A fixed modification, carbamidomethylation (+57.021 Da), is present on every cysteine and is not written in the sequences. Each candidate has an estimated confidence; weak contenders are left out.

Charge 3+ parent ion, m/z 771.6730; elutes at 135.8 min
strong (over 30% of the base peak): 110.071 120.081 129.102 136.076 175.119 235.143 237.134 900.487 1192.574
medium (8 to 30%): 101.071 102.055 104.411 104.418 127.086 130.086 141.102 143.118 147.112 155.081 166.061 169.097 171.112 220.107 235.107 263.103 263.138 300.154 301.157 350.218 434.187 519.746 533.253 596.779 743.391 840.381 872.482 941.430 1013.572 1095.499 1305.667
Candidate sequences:
1. VYDFECVGYDNKYNAAEGAK (about even)
2. TREGNDFYHEMEESNVLDK (less likely)
Neutral mass: 2311.997 Da
Peak identities (top candidate):
y1: 147.112
b2: 263.138
y1-18: 129.102
y1-17: 130.086
a2: 235.143
imm E: 102.055
imm F: 120.081
imm Y: 136.076

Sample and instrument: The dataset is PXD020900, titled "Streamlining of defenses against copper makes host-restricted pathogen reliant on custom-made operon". The sample derives from Bordetella bronchiseptica. Enzyme used for proteolysis: trypsin. Spectra from Q Exactive.